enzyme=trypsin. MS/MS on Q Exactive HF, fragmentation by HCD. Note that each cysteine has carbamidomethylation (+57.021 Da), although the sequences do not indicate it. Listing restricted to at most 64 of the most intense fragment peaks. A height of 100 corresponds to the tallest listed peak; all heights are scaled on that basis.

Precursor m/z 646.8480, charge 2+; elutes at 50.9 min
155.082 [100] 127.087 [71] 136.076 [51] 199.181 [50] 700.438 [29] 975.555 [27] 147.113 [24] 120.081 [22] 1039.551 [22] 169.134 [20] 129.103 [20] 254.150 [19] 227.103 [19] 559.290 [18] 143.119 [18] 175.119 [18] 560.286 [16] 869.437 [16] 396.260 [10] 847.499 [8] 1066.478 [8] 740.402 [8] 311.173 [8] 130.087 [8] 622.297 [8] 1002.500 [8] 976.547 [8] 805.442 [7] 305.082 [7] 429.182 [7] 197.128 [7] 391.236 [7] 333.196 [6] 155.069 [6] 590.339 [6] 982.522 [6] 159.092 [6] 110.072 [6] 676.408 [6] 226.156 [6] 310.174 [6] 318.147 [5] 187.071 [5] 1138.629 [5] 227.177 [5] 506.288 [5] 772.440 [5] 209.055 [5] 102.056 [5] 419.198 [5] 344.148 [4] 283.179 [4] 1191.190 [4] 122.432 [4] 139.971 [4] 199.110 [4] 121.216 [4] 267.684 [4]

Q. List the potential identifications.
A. GPVGLEGLM(ox)IYK
Assignment confidence: 99%

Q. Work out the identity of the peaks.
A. 102.056 immonium E, 127.087 a2, 129.103 y1-18, 130.087 y1-17, 136.076 immonium Y, 147.113 y1, 155.082 b2, 169.134 PV-28 internal, 187.071 EG internal, 197.128 PV internal, 226.156 a3, 254.150 b3, 283.179 a4, 310.174 y2, 311.173 b4, 318.147 GLM(ox) internal, 676.408 y6-64, 740.402 y6, 805.442 y7-64, 869.437 y7, 975.555 y9-64, 982.522 y8, 1039.551 y9, 1138.629 y10